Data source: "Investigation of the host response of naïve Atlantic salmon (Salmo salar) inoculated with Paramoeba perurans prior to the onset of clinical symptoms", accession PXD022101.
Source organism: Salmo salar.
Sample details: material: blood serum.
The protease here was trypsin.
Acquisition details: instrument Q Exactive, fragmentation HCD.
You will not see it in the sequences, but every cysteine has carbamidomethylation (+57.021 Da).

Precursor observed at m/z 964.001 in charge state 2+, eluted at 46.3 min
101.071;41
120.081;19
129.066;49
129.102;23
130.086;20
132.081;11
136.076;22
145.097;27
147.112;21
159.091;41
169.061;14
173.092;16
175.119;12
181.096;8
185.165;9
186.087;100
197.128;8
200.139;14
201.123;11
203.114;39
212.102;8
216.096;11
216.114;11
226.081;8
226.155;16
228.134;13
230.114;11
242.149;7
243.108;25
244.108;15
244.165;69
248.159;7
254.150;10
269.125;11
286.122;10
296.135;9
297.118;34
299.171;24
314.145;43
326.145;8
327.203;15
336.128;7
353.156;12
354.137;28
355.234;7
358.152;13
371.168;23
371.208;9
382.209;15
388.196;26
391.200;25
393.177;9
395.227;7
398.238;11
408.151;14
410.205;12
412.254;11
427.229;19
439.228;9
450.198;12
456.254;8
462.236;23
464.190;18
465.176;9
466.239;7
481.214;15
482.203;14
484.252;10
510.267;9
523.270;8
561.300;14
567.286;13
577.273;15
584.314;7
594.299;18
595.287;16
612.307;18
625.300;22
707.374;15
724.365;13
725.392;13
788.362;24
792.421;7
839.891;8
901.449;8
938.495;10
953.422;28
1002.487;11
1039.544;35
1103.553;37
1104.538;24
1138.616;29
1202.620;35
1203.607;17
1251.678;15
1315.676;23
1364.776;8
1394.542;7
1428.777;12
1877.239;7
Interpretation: GAGQGQLLVTTLYYAM(+15.99)PK - firm
Modifications: oxidation on M16
Molecular formula: C87H139N21O26S
Intensity explained: 60%
Cleavages seen: 16 of 17
From protein: LOW QUALITY PROTEIN: complement C3 (LOC106586139, A0A1S3PMF1)
Protein positions: 1323-1340
Neutral mass: 1925.987 Da
Matched peaks:
147.112 y1+
244.165 y2+
391.200 y3+
462.236 y4+
625.300 y5+
788.362 y6+
901.449 y7+
1002.487 y8+
1103.553 y9+
1202.620 y10+
1428.777 y12+
129.066 b2+
186.087 b3+
314.145 b4+
371.168 b5+
612.307 b7+
725.392 b8+
129.102 y1-H2O+
130.086 y1-NH3+
226.155 y2-H2O+
327.203 y3-CH4SO+
398.238 y4-CH4SO+
561.300 y5-CH4SO+
724.365 y6-CH4SO+
938.495 y8-CH4SO+
1039.544 y9-CH4SO+
1138.616 y10-CH4SO+
1364.776 y12-CH4SO+
296.135 b4-H2O+
297.118 b4-NH3+
353.156 b5-H2O+
354.137 b5-NH3+
481.214 b6-H2O+
482.203 b6-NH3+
594.299 b7-H2O+
595.287 b7-NH3+
707.374 b8-H2O+
101.071 a2+
584.314 a7+
201.123 internal VT
242.149 internal QL
243.108 internal GQG
299.171 internal GQL
355.234 internal QLL
412.254 internal GQLL
427.229 internal QGQL
136.076 imm Y